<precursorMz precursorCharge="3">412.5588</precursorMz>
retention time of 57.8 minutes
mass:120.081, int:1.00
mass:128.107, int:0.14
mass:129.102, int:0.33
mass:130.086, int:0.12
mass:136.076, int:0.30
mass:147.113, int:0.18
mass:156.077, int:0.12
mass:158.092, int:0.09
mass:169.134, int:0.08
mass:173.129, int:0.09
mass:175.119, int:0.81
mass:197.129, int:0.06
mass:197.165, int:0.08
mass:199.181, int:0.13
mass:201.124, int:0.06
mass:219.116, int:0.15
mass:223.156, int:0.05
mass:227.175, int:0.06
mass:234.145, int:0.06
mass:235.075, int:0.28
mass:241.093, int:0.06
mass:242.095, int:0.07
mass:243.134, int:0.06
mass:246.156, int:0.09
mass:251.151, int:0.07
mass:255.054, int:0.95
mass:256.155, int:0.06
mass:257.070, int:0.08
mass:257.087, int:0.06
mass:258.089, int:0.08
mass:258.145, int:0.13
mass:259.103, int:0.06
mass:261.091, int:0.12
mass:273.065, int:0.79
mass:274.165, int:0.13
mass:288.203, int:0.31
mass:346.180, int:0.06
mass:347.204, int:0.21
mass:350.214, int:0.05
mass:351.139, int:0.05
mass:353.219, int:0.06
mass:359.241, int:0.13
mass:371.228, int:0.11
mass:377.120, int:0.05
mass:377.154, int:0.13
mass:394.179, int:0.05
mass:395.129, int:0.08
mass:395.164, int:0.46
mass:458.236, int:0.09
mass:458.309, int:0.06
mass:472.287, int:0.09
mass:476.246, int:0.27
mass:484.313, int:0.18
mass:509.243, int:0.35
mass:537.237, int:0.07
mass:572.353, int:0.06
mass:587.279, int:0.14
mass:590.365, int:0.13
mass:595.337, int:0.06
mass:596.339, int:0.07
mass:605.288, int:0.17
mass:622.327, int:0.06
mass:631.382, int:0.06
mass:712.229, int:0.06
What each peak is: 120.08 is immonium F | 175.12 is y1 | 476.25 is y4 | 347.20 is y3 | 484.31 is b4 | 605.29 is y5 | 587.28 is y5-H2O | 258.15 is b2 | 371.23 is b3 | 458.24 is y4-H2O | 246.16 is y2 | 158.09 is y1-NH3 | 631.38 is b5 | 353.22 is b3-H2O | 234.15 is b4-NH3++
Putative peptide: KELIFEETAR
Reliability: 99%
Calculated mass: 1234.6558 Da | Explained intensity: 32% | Bonds covered: 8 of 9 | Species: Homo sapiens | Peptide ends: one end was not made by the enzyme

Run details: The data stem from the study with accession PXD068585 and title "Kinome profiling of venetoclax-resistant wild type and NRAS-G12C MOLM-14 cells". Sample species: Homo sapiens. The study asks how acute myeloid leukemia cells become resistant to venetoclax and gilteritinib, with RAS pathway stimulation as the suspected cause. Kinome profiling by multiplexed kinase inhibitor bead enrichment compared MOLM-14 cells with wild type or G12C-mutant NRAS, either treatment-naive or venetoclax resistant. Sample details: strain: MOLM-14; material: cells; genotype: NRAS G12C; extract: multiplexed kinase inhibitor bead enrichment. The peptides result from digestion with trypsin. Instrument = Q Exactive HF; fragmentation = HCD.